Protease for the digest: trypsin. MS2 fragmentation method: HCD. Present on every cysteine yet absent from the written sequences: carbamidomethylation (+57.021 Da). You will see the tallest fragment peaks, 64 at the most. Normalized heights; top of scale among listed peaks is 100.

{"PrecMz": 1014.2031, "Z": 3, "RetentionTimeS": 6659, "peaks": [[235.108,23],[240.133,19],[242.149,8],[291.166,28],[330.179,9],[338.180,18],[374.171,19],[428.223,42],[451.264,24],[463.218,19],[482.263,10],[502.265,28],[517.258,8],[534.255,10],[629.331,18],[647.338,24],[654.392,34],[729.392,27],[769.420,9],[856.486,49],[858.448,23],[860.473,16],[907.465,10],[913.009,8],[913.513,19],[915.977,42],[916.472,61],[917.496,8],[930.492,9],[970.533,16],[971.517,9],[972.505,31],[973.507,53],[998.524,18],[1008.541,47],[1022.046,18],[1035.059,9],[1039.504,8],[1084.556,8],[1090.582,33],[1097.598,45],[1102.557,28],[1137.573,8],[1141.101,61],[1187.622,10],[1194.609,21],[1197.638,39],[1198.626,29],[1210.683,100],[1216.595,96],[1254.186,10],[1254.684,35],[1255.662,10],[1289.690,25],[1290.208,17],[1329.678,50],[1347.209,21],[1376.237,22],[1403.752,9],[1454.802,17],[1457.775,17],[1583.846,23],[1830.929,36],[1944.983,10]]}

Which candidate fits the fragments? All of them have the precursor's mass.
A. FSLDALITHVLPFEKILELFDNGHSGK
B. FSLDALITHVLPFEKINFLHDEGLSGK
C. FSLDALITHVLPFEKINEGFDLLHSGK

C: FSLDALITHVLPFEKINEGFDLLHSGK.

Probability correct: 0.99
Peak identities: {"1210.68": "b11", "1216.60": "y11", "916.47": "y16++ iso1", "1141.10": "y20++", "973.51": "y9", "1329.68": "y12", "1008.54": "prec-NH3+++", "1097.60": "b10", "428.22": "y4", "915.98": "y16++", "1197.64": "y21++", "1830.93": "y16", "654.39": "y6", "1090.58": "y19++", "972.51": "y17++", "502.27": "internal PFEK", "1102.56": "y10", "291.17": "y3", "729.39": "y13++", "1289.69": "y23++", "647.34": "b6", "451.26": "internal ITHV", "235.11": "b2", "1583.85": "b14", "858.45": "y15-H2O++", "1347.21": "y24++", "374.17": "internal PFE", "463.22": "b4", "998.52": "b9", "338.18": "internal THV", "629.33": "b6-H2O", "1022.05": "y18++", "1454.80": "b13", "1457.78": "y13", "970.53": "a9", "1254.19": "y22++", "534.26": "b5", "907.47": "y16-NH3++", "769.42": "y7", "1403.75": "y25++", "330.18": "b3-H2O", "913.01": "b16++"}